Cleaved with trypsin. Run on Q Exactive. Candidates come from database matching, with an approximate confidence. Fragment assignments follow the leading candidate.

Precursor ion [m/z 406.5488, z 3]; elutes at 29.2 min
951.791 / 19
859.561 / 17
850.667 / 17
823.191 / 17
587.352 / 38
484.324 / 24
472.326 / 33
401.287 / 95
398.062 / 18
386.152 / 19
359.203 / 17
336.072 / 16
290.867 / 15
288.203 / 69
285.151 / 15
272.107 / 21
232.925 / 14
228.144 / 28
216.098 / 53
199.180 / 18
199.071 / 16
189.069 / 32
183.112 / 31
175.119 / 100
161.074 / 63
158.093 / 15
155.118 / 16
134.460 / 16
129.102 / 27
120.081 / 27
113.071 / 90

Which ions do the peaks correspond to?
175.119,y1 +R
288.203,y2 +L
401.287,y3 +L
472.326,y4 +A
587.352,y5 +D
189.069,b2 +GM
158.093,y1-NH3
272.107,b3-H2O
386.152,b4-H2O
161.074,a2
216.098,TN internal

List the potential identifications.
{"GMTNINDALLR": 0.99}

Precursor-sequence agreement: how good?
The theoretical value, m/z 406.5484, yields a relative error of +1.0 ppm.

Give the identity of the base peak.
The signal at m/z 175.119 is annotated y1: the last residue (R), charge 1+.

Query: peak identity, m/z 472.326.
At m/z 472.326 the ion is y4, which denotes the last 4 residues (ALLR), charge 1+.